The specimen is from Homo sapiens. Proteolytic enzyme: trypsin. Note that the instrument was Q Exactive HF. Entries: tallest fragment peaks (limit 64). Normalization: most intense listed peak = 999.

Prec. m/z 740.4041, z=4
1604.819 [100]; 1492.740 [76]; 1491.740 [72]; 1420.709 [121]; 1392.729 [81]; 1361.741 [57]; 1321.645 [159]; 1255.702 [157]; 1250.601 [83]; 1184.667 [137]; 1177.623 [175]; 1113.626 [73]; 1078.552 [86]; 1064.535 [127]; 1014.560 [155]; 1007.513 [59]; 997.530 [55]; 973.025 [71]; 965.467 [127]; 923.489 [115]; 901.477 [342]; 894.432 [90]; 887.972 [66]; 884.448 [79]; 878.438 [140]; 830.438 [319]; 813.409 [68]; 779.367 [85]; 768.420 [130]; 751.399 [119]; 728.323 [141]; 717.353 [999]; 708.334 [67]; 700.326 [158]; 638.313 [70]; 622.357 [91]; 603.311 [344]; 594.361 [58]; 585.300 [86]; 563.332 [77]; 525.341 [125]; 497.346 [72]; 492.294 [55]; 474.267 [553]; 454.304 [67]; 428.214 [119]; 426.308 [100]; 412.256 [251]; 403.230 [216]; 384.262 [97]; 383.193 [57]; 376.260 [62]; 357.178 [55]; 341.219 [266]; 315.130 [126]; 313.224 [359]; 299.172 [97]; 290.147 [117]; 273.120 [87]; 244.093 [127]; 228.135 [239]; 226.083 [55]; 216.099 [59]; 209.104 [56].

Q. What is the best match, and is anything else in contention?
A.
1) IGGILANELSVDEAALHAAVIAINEAIDR (confident)

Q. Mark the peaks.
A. 290.147 is y2, 403.230 is y3, 474.267 is y4, 603.311 is y5, 717.353 is y6, 830.438 is y7, 901.477 is y8, 1014.560 is y9, 1113.626 is y10, 1184.667 is y11, 1255.702 is y12, 228.135 is b3, 341.219 is b4, 454.304 is b5, 525.341 is b6, 768.420 is b8, 887.972 is b18(2+), 923.489 is b19(2+), 973.025 is b20(2+), 273.120 is y2-NH3, 585.300 is y5-H2O, 700.326 is y6-NH3, 813.409 is y7-NH3, 884.448 is y8-NH3, 997.530 is y9-NH3, 622.357 is b7-NH3, 751.399 is b8-NH3, 313.224 is a4, 426.308 is a5, 497.346 is a6, 209.104 is internal HA, 216.099 is internal NE-CO, 226.083 is internal NE-H2O, 244.093 is internal NE, 299.172 is internal LAN, 315.130 is internal ANE, 357.178 is internal NEL, 412.256 is internal ILAN, 428.214 is internal LANE

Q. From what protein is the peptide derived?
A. Ras GTPase-activating-like protein IQGAP1 (IQGAP1, P46940), residues 202 to 230.